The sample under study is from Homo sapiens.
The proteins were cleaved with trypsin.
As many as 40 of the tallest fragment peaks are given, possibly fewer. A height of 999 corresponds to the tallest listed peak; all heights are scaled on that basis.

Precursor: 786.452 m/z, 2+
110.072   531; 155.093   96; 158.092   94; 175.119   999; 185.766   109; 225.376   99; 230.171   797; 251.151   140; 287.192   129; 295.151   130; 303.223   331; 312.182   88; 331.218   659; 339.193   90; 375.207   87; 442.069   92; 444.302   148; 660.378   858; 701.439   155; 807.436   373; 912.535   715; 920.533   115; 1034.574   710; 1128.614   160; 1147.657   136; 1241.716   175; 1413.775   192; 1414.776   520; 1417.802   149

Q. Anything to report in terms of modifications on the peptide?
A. Yes. Present: a TMT 6/10/11-plex tag on the N-terminus.

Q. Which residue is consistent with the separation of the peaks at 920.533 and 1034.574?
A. Taking the difference yields 114.041, in agreement with asparagine (N), residue mass 114.043.

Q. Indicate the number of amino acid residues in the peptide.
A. Its length is 11 residues.

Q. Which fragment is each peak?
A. 175.12 -> y1 +R; 312.18 -> y2 +H; 912.54 -> y7; 1128.61 -> y9 +TD; 1241.72 -> y10 +I; 331.22 -> b1 +(tmt)-T; 444.30 -> b2 +I; 660.38 -> b4 +TD; 807.44 -> b5 +F; 920.53 -> b6 +I; 1034.57 -> b7 +N; 1147.66 -> b8 +I; 158.09 -> y1-NH3; 295.15 -> y2-NH3; 303.22 -> a1; 251.15 -> int LH; 110.07 -> Imm-H; 230.17 -> whole tag

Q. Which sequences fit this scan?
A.
#1 (tmt)-TITDFINILHR - probable

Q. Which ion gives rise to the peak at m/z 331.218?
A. m/z 331.218 is assigned as b1, that is, the first residue (T), charge 1+.

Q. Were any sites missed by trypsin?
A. It has none.